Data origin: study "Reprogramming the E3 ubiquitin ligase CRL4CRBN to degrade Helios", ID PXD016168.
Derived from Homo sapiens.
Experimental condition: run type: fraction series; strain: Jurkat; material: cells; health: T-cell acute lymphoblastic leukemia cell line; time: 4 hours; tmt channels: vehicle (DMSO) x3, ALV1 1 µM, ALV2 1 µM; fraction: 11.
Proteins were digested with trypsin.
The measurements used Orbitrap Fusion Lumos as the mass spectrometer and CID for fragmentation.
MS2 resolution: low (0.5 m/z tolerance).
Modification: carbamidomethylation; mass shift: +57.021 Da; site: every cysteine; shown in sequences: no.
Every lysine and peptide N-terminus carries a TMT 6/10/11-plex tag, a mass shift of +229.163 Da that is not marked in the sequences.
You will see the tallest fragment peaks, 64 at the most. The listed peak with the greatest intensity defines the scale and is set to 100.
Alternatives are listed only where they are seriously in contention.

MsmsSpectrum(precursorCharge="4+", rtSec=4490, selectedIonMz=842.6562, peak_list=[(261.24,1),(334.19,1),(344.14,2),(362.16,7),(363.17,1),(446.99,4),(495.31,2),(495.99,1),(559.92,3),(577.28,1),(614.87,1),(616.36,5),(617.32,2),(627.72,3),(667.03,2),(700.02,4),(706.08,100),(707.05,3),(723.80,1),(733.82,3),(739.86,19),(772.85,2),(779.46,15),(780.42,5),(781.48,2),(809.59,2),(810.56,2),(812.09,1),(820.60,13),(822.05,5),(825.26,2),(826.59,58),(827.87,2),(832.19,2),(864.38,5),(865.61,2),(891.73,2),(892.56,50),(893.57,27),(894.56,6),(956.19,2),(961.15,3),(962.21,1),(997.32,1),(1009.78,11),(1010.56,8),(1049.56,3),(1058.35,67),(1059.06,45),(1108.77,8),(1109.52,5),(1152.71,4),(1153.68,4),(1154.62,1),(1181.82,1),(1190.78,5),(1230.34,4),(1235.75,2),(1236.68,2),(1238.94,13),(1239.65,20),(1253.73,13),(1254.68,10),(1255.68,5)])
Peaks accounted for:
559.92 y(7)²⁺
706.08 y(16)³⁺
779.46 b(5)
780.42 b(5) isotope
892.56 b(6)
893.57 b(6) isotope
961.15 y(14)²⁺
1009.78 y(15)²⁺
1058.35 y(16)²⁺
1059.06 b(17)-H2O²⁺
1108.77 y(17)²⁺
1152.71 b(8)
1238.94 y(19)²⁺
1253.73 b(9)
1254.68 b(9) isotope
First choice: GTDIYLPYTPPSSESCHDGYQHQEK
Probability correct: 99%
Modified residues: only the fixed ones
Precursor error: +2.6 ppm
Intensity explained: 62%
Bond coverage: 7 of 24
Protein match: Glutamine and serine-rich protein 1 (QSER1, Q2KHR3)
Organism: Homo sapiens
Neutral mass: 3366.596 Da
Stretches of unproven order: G1-Y5, P7-Y8, S12-D18, G19-K25